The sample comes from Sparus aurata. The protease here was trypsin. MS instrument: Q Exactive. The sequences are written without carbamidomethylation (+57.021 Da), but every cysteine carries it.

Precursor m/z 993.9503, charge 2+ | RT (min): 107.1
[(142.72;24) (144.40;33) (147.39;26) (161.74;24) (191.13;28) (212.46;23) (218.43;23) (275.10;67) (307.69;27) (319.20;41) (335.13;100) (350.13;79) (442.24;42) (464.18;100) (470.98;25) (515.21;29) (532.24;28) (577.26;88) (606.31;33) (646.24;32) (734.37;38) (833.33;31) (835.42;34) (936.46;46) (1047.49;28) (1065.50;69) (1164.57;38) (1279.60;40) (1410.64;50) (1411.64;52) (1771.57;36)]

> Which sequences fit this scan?
(ac)-SYGNIMDVETTGASAETAK
Certainty: 0.99
Other possibilities: none

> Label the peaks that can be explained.
- 319.20: y3
- 606.31: y6
- 734.37: y8
- 835.42: y9
- 936.46: y10
- 1065.50: y11
- 1164.57: y12
- 1279.60: y13
- 1410.64: y14
- 350.13: b3
- 464.18: b4
- 577.26: b5
- 1047.49: y11-H2O
- 275.10: b2-H2O
- 335.13: int YGN
- 1411.64: y14+i

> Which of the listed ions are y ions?
y3, y6, y8, y9, y10, y11, y12, y13 and y14.